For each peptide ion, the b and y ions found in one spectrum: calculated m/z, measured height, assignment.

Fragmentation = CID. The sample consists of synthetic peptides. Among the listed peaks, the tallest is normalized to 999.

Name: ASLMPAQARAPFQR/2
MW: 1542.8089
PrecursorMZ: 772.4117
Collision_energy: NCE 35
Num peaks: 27
272.160 182 b3
303.178 61 y2
403.201 91 b4
423.241 61 y7^2
450.246 30 y3
463.747 30 b9^2
487.270 91 y8^2
500.254 30 b5
522.789 30 y9^2
547.299 939 y4
571.291 969 b6
618.336 999 y5
621.327 121 b12^2
636.835 363 y11^2
685.356 61 b13^2
693.377 363 y12^2
699.349 121 b7
736.893 151 y13^2
845.474 61 y7
926.488 575 b9
973.533 61 y8
997.525 454 b10
1044.570 61 y9
1141.623 363 y10
1241.646 182 b12
1272.663 30 y11
1369.704 939 b13

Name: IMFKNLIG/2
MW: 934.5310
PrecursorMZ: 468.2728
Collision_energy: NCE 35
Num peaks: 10
189.123 35 y2
245.132 290 b2
374.215 128 b6^2
392.200 46 b3
411.731 46 y7^2
430.757 999 b7^2
544.345 70 y5
691.414 918 y6
747.422 523 b6
822.454 70 y7

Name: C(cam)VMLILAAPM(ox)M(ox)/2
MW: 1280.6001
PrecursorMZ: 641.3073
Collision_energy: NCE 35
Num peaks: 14
313.089 40 y2
391.147 10 b3
410.141 539 y3
481.179 629 y4
504.231 50 b4
552.216 190 y5
617.315 979 b5
665.300 999 y6
730.399 170 b6
778.384 50 y7
801.436 679 b7
872.473 390 b8
891.468 20 y8
1116.561 70 b10

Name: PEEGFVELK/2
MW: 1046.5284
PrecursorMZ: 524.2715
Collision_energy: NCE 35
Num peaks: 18
227.103 297 b2
260.197 250 y2
318.192 31 y5^2
346.703 62 y6^2
356.145 219 b3
389.239 172 y3
411.224 219 y7^2
413.167 109 b4
475.745 187 y8^2
488.308 343 y4
560.235 109 b5
635.376 125 y5
659.304 140 b6
692.398 421 y6
788.346 281 b7
821.440 999 y7
901.430 203 b8
950.483 531 y8

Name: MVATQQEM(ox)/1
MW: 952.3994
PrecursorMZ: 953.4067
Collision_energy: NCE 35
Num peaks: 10
295.096 40 y2
403.201 10 b4
423.154 390 y3
531.260 260 b5
551.213 230 y4
652.261 579 y5
659.318 549 b6
723.298 709 y6
788.361 999 b7
822.366 30 y7

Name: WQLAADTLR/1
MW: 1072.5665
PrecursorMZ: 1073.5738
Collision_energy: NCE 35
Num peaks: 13
315.145 40 b2
389.251 999 y3
428.229 70 b3
499.266 80 b4
504.278 100 y4
570.303 60 b5
575.315 40 y5
646.352 140 y6
685.330 90 b6
759.436 250 y7
786.378 170 b7
887.495 80 y8
899.462 130 b8

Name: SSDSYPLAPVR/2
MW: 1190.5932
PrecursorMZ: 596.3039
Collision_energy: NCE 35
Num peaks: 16
290.098 20 b3
371.240 270 y3
377.130 40 b4
408.242 20 y7^2
442.277 80 y4
451.758 20 y8^2
509.272 20 y9^2
540.194 370 b5
555.361 40 y5
637.246 10 b6
652.414 999 y6
750.330 40 b7
815.477 80 y7
821.368 170 b8
902.509 40 y8
1017.489 40 b10

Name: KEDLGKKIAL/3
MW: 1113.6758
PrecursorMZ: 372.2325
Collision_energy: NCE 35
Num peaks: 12
132.102 333 y1
203.139 222 y2
286.710 222 y5^2
315.221 555 y6^2
316.223 222 y3
371.763 777 y7^2
429.276 111 y8^2
444.318 222 y4
492.298 999 b9^2
493.798 888 y9^2
572.413 111 y5
629.434 555 y6

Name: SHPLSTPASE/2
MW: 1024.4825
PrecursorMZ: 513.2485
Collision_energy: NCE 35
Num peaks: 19
148.060 20 y1
225.098 60 b2
235.092 220 y2
306.130 10 y3
360.687 20 b7^2
396.206 50 b8^2
403.182 559 y4
435.235 160 b4
439.722 270 b9^2
469.733 40 y9^2
504.230 999 y5
522.267 70 b5
591.262 60 y6
623.315 300 b6
704.346 10 y7
720.367 10 b7
791.405 500 b8
801.399 70 y8
878.437 320 b9

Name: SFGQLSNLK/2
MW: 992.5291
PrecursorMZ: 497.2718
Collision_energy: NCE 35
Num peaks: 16
147.113 20 y1
235.108 260 b2
260.197 50 y2
292.129 70 b3
374.240 110 y3
380.222 40 y7^2
420.188 140 b4
453.756 70 y8^2
461.272 340 y4
533.272 150 b5
574.356 350 y5
620.304 50 b6
702.414 110 y6
734.347 40 b7
759.436 999 y7
847.431 70 b8

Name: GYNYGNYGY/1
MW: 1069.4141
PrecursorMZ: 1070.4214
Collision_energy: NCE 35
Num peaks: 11
335.135 77 b3
402.166 51 y3
498.198 154 b4
516.209 77 y4
555.220 77 b5
573.230 154 y5
669.263 230 b6
736.294 563 y6
832.326 999 b7
850.337 461 y7
889.348 307 b8